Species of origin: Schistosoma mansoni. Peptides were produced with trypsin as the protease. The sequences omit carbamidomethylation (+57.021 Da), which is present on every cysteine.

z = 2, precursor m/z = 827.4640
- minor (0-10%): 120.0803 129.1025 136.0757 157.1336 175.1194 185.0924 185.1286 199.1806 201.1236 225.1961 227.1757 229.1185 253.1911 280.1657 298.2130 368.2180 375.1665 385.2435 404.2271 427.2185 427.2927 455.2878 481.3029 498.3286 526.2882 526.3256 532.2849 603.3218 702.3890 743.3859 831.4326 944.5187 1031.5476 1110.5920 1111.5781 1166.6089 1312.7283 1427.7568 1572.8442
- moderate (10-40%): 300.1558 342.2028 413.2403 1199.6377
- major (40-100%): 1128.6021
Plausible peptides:
* LLDLAPSIEVAQQTR | 0.99
Modifications: none
Formula: C72H124N20O24
Calculated monoisotopic mass: 1652.9097 Da
Precursor error: +2.2 ppm
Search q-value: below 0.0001
Protein match: Coatomer subunit alpha (A0A5K4F234)
Protein positions: 1209-1223
Neutral mass: 1652.913 Da
Fragment annotation: 157.13 internal-LA-28, 175.12 y1, 185.09 internal-PS, 185.13 internal-LA, 199.18 a2, 201.12 internal-SI, 227.18 b2, 229.12 internal-LD, 300.16 internal-DLA, 342.20 b3, 404.23 y3, 413.24 internal-LDLA, 427.22 internal-PSIE, 427.29 a4, 455.29 b4, 498.33 a5, 526.29 internal-PSIEV, 526.33 b5, 532.28 y4, 603.32 y5, 702.39 y6, 831.43 y7, 944.52 y8, 1031.55 y9, 1110.59 y10-18, 1111.58 y10-17, 1128.60 y10, 1199.64 y11, 1312.73 y12, 1427.76 y13